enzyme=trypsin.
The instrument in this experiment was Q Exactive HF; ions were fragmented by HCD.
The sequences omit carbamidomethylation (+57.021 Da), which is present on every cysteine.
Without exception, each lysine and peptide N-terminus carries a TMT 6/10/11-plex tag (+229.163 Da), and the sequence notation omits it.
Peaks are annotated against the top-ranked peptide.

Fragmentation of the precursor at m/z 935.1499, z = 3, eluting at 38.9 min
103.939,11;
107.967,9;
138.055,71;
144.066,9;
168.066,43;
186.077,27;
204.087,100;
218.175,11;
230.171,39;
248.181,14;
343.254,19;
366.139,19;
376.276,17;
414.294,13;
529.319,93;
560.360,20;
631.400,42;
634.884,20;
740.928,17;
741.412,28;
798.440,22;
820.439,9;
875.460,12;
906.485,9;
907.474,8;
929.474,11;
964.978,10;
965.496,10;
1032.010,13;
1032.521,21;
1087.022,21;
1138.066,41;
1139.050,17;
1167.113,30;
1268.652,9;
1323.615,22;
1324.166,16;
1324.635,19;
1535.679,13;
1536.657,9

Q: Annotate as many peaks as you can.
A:
ion	m/z
b3	529.319
y4	631.400
y16^2	1138.066
cleaved tag	230.171
b5	741.412
b11^2	798.440
y9	1323.615
b15^2	1087.022
y3	560.360
b8^2	634.884
b1	343.254
b10^2	740.928
y1	376.276
y11	1535.679
b2	414.294
y14^2	1032.010
y6	875.460
precursor-NH3^3	929.474
b13^2	964.978
b12^2	907.474

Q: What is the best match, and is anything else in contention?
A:
* IADPDAVKPDDW(+31.99)DEDAPSK: 0.90

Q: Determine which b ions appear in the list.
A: b1, b2, b3, b5, b8, b10, b11, b12, b13 and b15.